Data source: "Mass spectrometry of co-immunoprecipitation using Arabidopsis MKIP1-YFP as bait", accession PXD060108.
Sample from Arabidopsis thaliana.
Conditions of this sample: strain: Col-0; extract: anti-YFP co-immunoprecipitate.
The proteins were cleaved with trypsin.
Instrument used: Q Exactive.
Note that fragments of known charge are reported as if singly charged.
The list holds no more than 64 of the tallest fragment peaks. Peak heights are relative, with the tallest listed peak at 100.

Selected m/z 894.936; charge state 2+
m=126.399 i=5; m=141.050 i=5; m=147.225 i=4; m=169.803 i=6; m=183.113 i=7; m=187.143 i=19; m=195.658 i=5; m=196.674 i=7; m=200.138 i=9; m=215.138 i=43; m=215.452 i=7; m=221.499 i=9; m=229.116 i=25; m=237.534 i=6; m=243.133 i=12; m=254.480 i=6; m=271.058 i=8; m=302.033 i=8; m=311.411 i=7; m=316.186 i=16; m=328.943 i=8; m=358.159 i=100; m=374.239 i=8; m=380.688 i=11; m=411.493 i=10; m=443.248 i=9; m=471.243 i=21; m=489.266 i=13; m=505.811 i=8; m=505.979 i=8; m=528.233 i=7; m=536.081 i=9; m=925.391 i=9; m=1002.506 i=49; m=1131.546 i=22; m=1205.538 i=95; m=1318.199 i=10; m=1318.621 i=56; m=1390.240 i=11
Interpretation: LDEIIGGEVMNEDNLK, probability 90%
Calculated monoisotopic mass: 1787.8611 Da
Share of listed intensity explained: 56%
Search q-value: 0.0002
Observed mass: 1787.857 Da
Residues whose order the peaks leave open: L1-D2, G6-E12, N14-K16
Marked peaks:
  374.239 y3
  489.266 y4
  1205.538 y11
  1318.621 y12
  229.116 b2
  358.159 b3
  471.243 b4
  443.248 a4
  215.138 EI-CO internal
  243.133 EI internal